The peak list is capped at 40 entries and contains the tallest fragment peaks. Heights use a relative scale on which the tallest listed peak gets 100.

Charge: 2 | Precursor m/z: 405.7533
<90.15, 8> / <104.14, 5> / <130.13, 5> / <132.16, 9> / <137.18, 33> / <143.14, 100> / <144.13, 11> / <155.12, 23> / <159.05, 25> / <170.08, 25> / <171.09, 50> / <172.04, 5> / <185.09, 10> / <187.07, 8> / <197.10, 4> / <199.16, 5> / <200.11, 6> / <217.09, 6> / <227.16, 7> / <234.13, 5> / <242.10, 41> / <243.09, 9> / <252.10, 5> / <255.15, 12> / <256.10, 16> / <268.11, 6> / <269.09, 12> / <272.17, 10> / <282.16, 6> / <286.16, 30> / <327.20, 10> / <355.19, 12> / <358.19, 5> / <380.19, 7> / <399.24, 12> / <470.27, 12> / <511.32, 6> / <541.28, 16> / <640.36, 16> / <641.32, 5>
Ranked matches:
  AVVAALMK(+8.01), 0.99
Modified residues: a heavy SILAC label on K8 | Monoisotopic mass: 809.4924 Da | Mass error: -0.5 ppm | Intensity explained: 61% | Species: Homo sapiens | Order not fixed by the main ion series: A1-V2
Marked peaks: immonium M = 104.14 | y1-H2O+ = 137.18 | a2+ = 143.14 | y1+ = 155.12 | b2+ = 171.09 | a3+ = 242.10 | b3-H2O+ = 252.10 | y2-H2O+ = 268.11 | y2-NH3+ = 269.09 | y2+ = 286.16 | y3+ = 399.24 | y4+ = 470.27 | y5+ = 541.28 | y6+ = 640.36 | y6+ M+1 = 641.32

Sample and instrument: The sample was prepared from Homo sapiens. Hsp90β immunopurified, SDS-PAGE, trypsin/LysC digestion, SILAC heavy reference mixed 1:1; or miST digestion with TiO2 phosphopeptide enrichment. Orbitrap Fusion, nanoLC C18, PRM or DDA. MS instrument: Orbitrap Fusion. Fragment masses are of low resolution, good to about 0.5 m/z.